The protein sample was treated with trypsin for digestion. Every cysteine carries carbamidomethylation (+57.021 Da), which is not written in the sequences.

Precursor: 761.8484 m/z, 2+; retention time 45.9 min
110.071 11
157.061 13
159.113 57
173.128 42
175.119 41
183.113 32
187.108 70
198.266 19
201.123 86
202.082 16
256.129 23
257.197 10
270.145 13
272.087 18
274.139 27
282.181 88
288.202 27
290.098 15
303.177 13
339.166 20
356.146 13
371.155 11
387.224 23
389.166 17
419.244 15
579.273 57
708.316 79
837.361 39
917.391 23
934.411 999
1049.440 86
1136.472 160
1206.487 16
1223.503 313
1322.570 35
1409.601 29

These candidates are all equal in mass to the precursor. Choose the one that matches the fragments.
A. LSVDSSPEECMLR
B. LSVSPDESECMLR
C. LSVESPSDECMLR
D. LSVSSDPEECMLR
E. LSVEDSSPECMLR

Answer: D

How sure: confident, 99%
Ions assigned: 175.12: y1 | 288.20: y2 | 419.24: y3 | 579.27: y4 | 708.32: y5 | 837.36: y6 | 934.41: y7 | 1049.44: y8 | 1136.47: y9 | 1223.50: y10 | 1322.57: y11 | 1409.60: y12 | 201.12: b2 | 387.22: b4 | 917.39: y7-NH3 | 1206.49: y10-NH3 | 183.11: b2-H2O | 282.18: b3-H2O | 173.13: a2 | 159.11: internal SV-CO | 187.11: internal SV | 256.13: internal SVS-H2O | 272.09: internal SSD-H2O | 274.14: internal SVS | 290.10: internal SSD | 356.15: internal PEE | 389.17: internal VSSD